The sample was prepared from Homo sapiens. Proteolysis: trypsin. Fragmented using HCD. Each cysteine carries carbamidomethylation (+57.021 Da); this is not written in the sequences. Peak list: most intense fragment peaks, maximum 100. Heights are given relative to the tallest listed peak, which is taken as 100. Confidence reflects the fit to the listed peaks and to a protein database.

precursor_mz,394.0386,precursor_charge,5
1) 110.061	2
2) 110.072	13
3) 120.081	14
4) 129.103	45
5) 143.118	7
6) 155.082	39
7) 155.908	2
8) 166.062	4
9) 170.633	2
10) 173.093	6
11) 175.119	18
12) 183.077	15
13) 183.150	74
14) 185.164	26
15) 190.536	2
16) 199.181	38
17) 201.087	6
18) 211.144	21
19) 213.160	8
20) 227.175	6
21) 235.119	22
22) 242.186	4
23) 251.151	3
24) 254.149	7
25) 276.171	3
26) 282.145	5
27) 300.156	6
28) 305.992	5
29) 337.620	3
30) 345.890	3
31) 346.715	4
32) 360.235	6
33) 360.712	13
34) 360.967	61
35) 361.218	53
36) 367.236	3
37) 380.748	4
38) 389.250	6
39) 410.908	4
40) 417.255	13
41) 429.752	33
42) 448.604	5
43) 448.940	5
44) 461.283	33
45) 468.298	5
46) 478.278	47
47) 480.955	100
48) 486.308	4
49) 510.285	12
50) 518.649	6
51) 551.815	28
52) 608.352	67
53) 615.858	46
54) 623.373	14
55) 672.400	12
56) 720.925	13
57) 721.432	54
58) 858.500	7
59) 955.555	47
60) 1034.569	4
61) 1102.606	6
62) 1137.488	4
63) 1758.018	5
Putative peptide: EAVILPIKFPHLFTGKR [firm]
Mods: none | Formula: C95H152N24O21 | Calculated mass: 1965.1564 Da | Intensity explained: 79% | Neutral mass: 1965.157 Da | Order not fixed by the main ion series: E1-A2, G15-K16
Assigned peaks:
110.072: H immonium
120.081: F immonium
173.093: a2+
175.119: y1+
183.077: b2-H2O+
183.150: internal LP-CO
185.164: internal VI-CO
199.181: internal IL-CO
201.087: b2+
211.144: internal LP
213.160: internal VI
227.175: internal IL
235.119: internal PH
242.186: internal IK
251.151: internal HL
276.171: internal KF
282.145: b3-H2O+
300.156: b3+
360.235: y3+
361.218: y6++
410.908: y10+++
429.752: y7++
448.604: y11+++
448.940: y11+++ isotope
461.283: y4+
478.278: y8++
480.955: y12+++
486.308: internal PIKF
510.285: internal KFPH
518.649: y13+++
551.815: y9++
608.352: y5+
615.858: y10++
623.373: b6+
672.400: y11++
720.925: y12++
721.432: y6+
858.500: y7+
955.555: y8+
1102.606: y9+